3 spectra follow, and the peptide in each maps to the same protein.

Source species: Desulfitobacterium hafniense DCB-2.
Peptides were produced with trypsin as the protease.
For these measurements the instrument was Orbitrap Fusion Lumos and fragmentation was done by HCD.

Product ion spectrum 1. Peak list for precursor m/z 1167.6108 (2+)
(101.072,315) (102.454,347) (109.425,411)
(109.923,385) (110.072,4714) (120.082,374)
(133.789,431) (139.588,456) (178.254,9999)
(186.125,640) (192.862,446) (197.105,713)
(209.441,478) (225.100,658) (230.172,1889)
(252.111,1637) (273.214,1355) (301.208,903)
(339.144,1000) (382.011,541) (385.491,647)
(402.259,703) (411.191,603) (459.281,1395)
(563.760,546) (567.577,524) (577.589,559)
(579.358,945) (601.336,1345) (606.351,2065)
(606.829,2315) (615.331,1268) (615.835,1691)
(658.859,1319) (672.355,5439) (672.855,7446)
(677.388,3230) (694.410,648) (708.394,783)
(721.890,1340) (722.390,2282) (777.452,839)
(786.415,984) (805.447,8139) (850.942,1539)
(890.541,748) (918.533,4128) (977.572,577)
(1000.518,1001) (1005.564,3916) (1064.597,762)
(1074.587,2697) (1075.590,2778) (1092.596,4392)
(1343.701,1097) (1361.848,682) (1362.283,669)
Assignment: [+229.1629]-ATGFAQLSSHNVQEALDLGF
Probability: 99%
Could also be: n/a
Explained peaks:
- immonium Q, 101.07
- immonium H, 110.07
- immonium F, 120.08
- SH-CO internal, 197.11
- SH internal, 225.10
- intact tag, 230.17
- HN internal, 252.11
- a1, 273.21
- b1, 301.21
- SHN internal, 339.14
- b2, 402.26
- b3, 459.28
- b4, 606.35
- b10 2+, 615.33
- b10 2+ isotope, 615.84
- b11 2+, 672.36
- b11 2+ isotope, 672.86
- b5, 677.39
- b12 2+, 721.89
- b12 2+ isotope, 722.39
- a6, 777.45
- b6, 805.45
- a7, 890.54
- b7, 918.53
- a8, 977.57
- b8, 1005.56
- a9, 1064.60
- b9-H2O, 1074.59
- b9-H2O isotope, 1075.59
- b9, 1092.60
- b11, 1343.70

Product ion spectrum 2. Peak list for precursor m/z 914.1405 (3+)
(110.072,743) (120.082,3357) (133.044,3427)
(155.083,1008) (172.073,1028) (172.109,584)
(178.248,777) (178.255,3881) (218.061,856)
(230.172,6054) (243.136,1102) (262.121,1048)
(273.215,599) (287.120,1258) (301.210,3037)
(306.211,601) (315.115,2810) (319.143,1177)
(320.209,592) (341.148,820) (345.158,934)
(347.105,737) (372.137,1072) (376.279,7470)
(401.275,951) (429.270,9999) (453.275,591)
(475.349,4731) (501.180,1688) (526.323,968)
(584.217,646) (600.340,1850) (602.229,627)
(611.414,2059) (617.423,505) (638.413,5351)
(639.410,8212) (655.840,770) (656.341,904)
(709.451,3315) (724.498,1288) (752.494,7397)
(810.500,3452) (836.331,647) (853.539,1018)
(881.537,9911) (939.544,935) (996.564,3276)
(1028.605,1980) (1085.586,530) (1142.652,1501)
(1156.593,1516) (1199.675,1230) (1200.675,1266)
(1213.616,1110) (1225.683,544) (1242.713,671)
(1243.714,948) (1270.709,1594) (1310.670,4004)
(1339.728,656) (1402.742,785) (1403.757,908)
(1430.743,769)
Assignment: [+229.1629]-AQPLLEFNGAC[+57.0215]PGC[+57.0215]GETAYVK[+229.1629]
Probability: 99%
Could also be: n/a
Explained peaks:
- immonium F, 120.08
- immonium C(cam), 133.04
- PG internal, 155.08
- NG internal, 172.07
- GC[+57.0215] internal, 218.06
- intact tag, 230.17
- LE internal, 243.14
- FN internal, 262.12
- a1, 273.22
- b1, 301.21
- C[+57.0215]PG internal, 315.12
- FNG internal, 319.14
- C[+57.0215]GE internal, 347.11
- PGC[+57.0215]G internal, 372.14
- y1, 376.28
- a2, 401.28
- b2, 429.27
- PLLE internal, 453.28
- y2, 475.35
- PGC[+57.0215]GE internal, 501.18
- b3, 526.32
- PLLEF internal, 600.34
- PGC[+57.0215]GET internal, 602.23
- a4, 611.41
- y3, 638.41
- b4, 639.41
- y10 2+, 655.84
- y10 2+ isotope, 656.34
- y4, 709.45
- a5, 724.50
- b5, 752.49
- y5, 810.50
- a6, 853.54
- b6, 881.54
- y6, 939.54
- y7, 996.56
- b7, 1028.61
- b8, 1142.65
- y8, 1156.59
- b9, 1199.68
- b9 isotope, 1200.68
- y9, 1213.62
- a10, 1242.71
- a10 isotope, 1243.71
- b10, 1270.71
- y10, 1310.67
- a11, 1402.74
- b11, 1430.74

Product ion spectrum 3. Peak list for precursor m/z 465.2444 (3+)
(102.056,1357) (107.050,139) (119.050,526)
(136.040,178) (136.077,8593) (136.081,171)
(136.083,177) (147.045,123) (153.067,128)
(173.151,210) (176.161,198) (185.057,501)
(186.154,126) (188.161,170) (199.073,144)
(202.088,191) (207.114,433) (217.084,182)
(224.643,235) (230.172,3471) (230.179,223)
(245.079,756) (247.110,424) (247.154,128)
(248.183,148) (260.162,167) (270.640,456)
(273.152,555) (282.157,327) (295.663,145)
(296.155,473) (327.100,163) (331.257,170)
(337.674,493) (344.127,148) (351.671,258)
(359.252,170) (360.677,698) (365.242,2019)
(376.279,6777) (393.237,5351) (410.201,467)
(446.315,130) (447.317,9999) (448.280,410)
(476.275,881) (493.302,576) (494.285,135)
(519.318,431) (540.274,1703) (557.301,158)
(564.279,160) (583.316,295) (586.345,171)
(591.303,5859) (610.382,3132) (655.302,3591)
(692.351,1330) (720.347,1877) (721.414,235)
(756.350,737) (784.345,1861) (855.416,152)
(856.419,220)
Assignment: [+229.1629]-YM[+15.9949]DEYAK[+229.1629]
Probability: 99%
Could also be: n/a
Explained peaks:
- immonium E, 102.06
- immonium Y, 136.08
- DE-CO internal, 217.08
- intact tag, 230.17
- DE internal, 245.08
- y1-NH3, 359.25
- a1, 365.24
- y1, 376.28
- b1, 393.24
- y2, 447.32
- b2-CH4SO, 476.28
- b2, 540.27
- b3-CH4SO, 591.30
- y3, 610.38
- b3, 655.30
- b4-CH4SO, 720.35
- y4-H2O, 721.41
- a4, 756.35
- b4, 784.35

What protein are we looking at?
Pyruvate:ferredoxin oxidoreductase (Dhaf_0054, B8FY18).

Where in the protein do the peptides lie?
ATGFAQLSSHNVQEALDLGF (134-153), YMDEYAK (245-251), AQPLLEFNGACPGCGETAYVK (804-824).

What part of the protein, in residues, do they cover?
48 of 1176 residues covered (4%).